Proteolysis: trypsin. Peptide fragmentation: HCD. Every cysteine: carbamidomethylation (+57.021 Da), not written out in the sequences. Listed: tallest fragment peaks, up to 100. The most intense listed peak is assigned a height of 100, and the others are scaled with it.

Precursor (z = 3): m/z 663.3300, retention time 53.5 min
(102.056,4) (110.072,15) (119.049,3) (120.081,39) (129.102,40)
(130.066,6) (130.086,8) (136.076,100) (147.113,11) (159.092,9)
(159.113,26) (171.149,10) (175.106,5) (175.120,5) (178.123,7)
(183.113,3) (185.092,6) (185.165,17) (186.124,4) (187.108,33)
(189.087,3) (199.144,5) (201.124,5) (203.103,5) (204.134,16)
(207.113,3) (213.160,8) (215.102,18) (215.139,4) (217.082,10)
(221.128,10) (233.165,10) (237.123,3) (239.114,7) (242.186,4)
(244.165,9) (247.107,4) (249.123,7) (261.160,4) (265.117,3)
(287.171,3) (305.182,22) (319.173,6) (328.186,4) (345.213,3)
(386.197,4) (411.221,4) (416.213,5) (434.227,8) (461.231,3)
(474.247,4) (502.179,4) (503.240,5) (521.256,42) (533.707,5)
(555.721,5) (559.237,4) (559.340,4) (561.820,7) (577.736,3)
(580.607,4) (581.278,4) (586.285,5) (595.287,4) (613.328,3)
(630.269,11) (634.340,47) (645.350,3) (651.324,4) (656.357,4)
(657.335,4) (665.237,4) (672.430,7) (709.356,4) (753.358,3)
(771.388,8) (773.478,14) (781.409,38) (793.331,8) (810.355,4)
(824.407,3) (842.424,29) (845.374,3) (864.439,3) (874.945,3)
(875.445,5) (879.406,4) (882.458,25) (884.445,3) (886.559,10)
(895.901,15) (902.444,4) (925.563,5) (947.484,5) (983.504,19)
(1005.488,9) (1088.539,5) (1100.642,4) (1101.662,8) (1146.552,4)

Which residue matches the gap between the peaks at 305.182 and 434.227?
The residue matching the gap of 129.045 is glutamate (E), residue mass 129.043.

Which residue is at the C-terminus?
K = lysine.

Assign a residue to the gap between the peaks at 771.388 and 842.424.
The step is 71.036; alanine (A) has residue mass 71.037 and matches it.

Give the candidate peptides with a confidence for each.
VLKAEDDAYTTFISETGK, 90%

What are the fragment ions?
102.056 = immonium E, 120.081 = immonium F, 129.102 = y(1)-H2O, 130.086 = y(1)-NH3, 136.076 = immonium Y, 147.113 = y(1), 175.106 = internal TT-CO, 183.113 = internal IS-H2O, 185.092 = internal TT-H2O, 185.165 = a(2), 186.124 = y(2)-H2O, 187.108 = y(2)-NH3, 189.087 = internal SE-CO, 201.124 = internal IS, 203.103 = internal TT, 204.134 = y(2), 213.160 = b(2), 217.082 = internal SE, 221.128 = internal TF-CO, 233.165 = internal FI-CO, 237.123 = internal YT-CO, 242.186 = internal LK, 247.107 = internal YT-H2O, 249.123 = internal TF, 261.160 = internal FI, 265.117 = internal YT, 287.171 = y(3)-H2O, 305.182 = y(3), 386.197 = b(7)^2, 416.213 = y(4)-H2O, 434.227 = y(4), 521.256 = y(5), 595.287 = b(11)-H2O^2, 634.340 = y(6), 656.357 = b(6), 657.335 = precursor-H2O^3, 771.388 = b(7), 781.409 = y(7), 824.407 = b(8)-H2O, 842.424 = b(8), 864.439 = y(8)-H2O, 879.406 = y(16)-H2O^2, 882.458 = y(8), 983.504 = y(9), 1005.488 = b(9)